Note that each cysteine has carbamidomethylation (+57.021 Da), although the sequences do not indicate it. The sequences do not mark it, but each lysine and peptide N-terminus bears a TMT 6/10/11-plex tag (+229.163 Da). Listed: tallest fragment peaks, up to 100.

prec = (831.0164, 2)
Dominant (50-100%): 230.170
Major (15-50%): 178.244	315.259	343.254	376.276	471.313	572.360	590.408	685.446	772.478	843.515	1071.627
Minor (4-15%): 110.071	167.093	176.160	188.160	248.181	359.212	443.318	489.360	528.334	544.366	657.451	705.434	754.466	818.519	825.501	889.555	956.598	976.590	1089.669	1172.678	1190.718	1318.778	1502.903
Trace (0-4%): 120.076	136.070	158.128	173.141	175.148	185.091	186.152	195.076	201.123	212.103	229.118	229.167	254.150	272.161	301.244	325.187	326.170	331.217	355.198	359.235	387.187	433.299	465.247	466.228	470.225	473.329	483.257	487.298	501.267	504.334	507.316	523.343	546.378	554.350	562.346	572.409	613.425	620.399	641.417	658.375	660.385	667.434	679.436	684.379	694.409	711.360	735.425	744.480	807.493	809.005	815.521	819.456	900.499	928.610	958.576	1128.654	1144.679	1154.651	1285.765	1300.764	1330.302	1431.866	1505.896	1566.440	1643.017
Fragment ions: 376.276 y1 +K, 489.360 y2 +I, 590.408 y3 +T, 705.434 y4 +D, 818.519 y5 +I, 889.555 y6 +A, 976.590 y7 +S, 1089.669 y8 +L, 1190.718 y9 +T, 1318.778 y10 +Q, 343.254 b1 +I, 471.313 b2 +Q, 572.360 b3 +T, 685.446 b4 +L, 772.478 b5 +S, 843.515 b6 +A, 956.598 b7 +I, 1071.627 b8 +D, 1172.678 b9 +T, 1285.765 b10 +I, 958.576 y7-H2O, 1300.764 y10-H2O, 554.350 b3-H2O, 667.434 b4-H2O, 754.466 b5-H2O, 825.501 b6-H2O, 315.259 a1, 443.318 a2, 544.366 a3, 657.451 a4, 744.480 a5, 815.521 a6, 928.610 a7, 1144.679 a9, 201.123 internal LS, 229.118 internal ID, 254.150 internal LSA-H2O, 272.161 internal LSA, 387.187 internal SAID, 230.170 tag ion
Rank 1: IQTLSAIDTIK
Assignment confidence: 99%
Modified residues: only the fixed ones
Chemical formula: C69[13C]8H135N15[15N]2O22
Monoisotopic mass: 1660.0177 Da
Precursor mass error: +0.3 ppm
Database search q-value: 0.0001
Species: Homo sapiens
Order taken from the database: none

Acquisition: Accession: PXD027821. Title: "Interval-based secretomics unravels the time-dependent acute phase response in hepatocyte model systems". Taxonomy: Homo sapiens. Recorded for this sample: material: secretome (cell culture supernatant). Enzyme used for proteolysis: trypsin. Data acquired on Q Exactive.